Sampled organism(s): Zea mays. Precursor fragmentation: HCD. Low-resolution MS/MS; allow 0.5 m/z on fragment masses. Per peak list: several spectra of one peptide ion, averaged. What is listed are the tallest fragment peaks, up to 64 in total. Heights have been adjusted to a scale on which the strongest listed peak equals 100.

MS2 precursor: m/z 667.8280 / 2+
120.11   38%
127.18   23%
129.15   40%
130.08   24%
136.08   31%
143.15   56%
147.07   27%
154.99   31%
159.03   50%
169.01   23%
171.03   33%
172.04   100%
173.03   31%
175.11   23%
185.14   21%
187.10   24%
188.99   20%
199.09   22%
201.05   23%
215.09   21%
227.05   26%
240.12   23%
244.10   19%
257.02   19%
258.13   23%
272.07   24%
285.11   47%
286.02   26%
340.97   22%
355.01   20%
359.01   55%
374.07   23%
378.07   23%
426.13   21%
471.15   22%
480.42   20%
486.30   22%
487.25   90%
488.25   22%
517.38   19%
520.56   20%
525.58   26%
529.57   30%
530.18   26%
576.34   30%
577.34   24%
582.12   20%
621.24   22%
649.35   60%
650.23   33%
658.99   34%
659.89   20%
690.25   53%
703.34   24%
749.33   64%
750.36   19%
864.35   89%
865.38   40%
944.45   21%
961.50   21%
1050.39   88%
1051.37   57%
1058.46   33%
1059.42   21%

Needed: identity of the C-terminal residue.
Lysine, symbol K.

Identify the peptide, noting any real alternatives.
GNIWDFDSRPK, 99%

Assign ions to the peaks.
ion	m/z
y1	147.07
y2	244.10
y4	487.25
y6	749.33
y7	864.35
y8	1050.39
b2	172.04
b3	285.11
b4	471.15
y1-H2O	129.15
b2-NH3	154.99
p-H2O 2+	658.99
imm. F	120.11
imm. W	159.03
y4 13C	488.25
y6 13C	750.36
y7 13C	865.38
y8 13C	1051.37

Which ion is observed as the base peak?
At m/z 172.04 the ion is b2, which denotes the first 2 residues (GN), charge 1+.

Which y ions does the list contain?
y1, y2, y4, y6, y7 and y8.